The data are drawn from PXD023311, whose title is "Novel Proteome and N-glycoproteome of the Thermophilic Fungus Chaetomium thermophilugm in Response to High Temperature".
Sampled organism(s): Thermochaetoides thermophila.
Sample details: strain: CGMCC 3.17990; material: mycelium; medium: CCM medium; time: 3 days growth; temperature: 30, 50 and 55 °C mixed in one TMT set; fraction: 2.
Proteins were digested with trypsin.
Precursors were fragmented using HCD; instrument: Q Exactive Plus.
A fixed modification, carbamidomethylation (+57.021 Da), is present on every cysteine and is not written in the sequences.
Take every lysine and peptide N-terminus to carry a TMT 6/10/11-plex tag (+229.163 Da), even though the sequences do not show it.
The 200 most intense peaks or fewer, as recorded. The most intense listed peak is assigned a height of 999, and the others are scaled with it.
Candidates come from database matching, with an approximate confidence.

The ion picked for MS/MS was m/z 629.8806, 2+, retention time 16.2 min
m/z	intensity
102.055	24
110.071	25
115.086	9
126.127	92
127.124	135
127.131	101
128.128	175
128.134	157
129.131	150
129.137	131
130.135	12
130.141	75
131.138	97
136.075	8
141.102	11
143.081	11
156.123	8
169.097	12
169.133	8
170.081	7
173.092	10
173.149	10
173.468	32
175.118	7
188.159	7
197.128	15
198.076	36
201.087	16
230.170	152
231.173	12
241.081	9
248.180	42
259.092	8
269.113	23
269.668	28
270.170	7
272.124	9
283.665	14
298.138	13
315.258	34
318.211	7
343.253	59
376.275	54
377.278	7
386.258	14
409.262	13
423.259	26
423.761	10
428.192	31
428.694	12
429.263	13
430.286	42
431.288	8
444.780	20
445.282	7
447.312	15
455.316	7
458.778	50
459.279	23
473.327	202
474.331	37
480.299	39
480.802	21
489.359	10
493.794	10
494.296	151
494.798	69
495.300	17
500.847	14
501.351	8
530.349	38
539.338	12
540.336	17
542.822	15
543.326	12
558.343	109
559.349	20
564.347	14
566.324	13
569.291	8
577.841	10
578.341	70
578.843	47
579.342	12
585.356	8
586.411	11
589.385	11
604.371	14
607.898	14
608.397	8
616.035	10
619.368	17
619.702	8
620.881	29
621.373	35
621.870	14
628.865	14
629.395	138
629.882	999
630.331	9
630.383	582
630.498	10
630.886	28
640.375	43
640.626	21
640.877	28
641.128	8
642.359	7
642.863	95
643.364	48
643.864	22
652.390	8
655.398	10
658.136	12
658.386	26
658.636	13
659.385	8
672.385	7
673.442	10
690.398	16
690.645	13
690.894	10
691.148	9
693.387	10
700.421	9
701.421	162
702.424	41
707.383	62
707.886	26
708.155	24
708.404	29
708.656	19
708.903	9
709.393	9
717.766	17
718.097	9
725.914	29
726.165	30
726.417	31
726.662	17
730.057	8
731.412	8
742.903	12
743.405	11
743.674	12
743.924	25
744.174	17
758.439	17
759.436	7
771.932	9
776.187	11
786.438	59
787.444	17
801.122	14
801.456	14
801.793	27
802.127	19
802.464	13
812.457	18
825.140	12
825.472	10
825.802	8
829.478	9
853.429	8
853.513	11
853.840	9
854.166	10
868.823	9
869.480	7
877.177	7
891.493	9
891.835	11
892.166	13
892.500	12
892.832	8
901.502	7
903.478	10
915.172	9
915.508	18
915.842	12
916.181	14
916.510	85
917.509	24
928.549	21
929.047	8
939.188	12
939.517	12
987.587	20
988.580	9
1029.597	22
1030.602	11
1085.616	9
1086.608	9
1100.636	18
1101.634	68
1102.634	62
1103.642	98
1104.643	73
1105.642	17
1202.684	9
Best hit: LSQPMPK (high, 99%)
Modifications: only the fixed ones
Formula: C51[13C]8H101N11[15N]2O14S
Calculated monoisotopic mass: 1257.7521 Da
Precursor mass error: -4.3 ppm
Share of listed intensity explained: 57%
Backbone bonds with an ion: 6 of 6
Protein: TOG domain-containing protein (CTHT_0003510, G0RZM7)
Location: 369-375
Species: Chaetomium thermophilum
Observed mass: 1257.747 Da
Stretches of unproven order: none
Peak labels:
629.882	parent 2+
630.383	parent 2+ M+1
473.327	y2
128.128	tag reporter
701.421	y4
128.134	tag reporter
230.170	cleaved tag
129.131	tag reporter
127.124	tag reporter
129.137	tag reporter
558.343	b3
127.131	tag reporter
131.138	tag reporter
126.127	tag reporter
916.510	y6
130.141	tag reporter
786.438	b5
343.253	b1
376.275	y1
430.286	b2
702.424	y4 M+1
530.349	a3
474.331	y2 M+1
621.373	parent-NH3 2+
315.258	a1
620.881	parent-H2O 2+
630.886	parent 2+ M+2
917.509	y6 M+1
559.349	b3 M+1
812.457	y5-NH3
787.444	b5 M+1
758.439	a5
540.336	b3-H2O
604.371	y3
621.870	parent-NH3 2+ M+1
231.173	cleaved tag M+1
130.135	tag reporter
655.398	b4
829.478	y5
431.288	b2 M+1
455.316	y2-H2O
377.278	y1 M+1
759.436	a5 M+1